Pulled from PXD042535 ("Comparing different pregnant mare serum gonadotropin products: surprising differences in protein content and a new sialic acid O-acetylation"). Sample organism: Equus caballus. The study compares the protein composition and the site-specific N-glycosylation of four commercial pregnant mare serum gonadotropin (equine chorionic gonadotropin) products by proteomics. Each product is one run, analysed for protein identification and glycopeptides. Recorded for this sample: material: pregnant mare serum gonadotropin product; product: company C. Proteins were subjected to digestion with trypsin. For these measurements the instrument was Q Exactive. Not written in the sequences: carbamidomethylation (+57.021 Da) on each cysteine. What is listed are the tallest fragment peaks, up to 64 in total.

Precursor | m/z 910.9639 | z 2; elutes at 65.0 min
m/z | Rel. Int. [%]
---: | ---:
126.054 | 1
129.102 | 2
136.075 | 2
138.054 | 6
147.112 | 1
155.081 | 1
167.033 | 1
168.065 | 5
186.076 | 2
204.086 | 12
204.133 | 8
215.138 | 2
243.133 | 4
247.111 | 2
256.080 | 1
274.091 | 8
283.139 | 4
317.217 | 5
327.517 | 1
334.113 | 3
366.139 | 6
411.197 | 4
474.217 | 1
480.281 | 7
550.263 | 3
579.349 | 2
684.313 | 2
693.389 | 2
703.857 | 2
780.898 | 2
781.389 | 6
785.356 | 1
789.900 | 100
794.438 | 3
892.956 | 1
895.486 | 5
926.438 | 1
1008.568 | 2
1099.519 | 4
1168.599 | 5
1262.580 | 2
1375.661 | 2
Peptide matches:
- LEPGQQCLTTNVYLGK (confidence 99%)
Chemical formula: C79H129N21O26S
Mass error: -0.3 ppm
Intensity explained: 73%
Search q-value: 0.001
Protein: Lymphocyte antigen 6 family member G6C (LY6G6C, A0A9L0QYB5)
Protein positions: 90-105
Protein's organism: Equus caballus
Precursor neutral mass: 1819.913 Da
Assigned peaks: 147.112 -> y1, 204.133 -> y2, 317.217 -> y3, 480.281 -> y4, 579.349 -> y5, 693.389 -> y6, 794.438 -> y7, 895.486 -> y8, 1008.568 -> y9, 1168.599 -> y10, 789.900 -> y14++, 243.133 -> b2, 926.438 -> b8, 129.102 -> y1-H2O, 703.857 -> y12-H2O++, 780.898 -> y14-H2O++, 781.389 -> y14-NH3++, 215.138 -> a2, 155.081 -> internal-PG, 283.139 -> internal-PGQ, 411.197 -> internal-PGQQ, 684.313 -> internal-PGQQCL, 136.075 -> immonium Y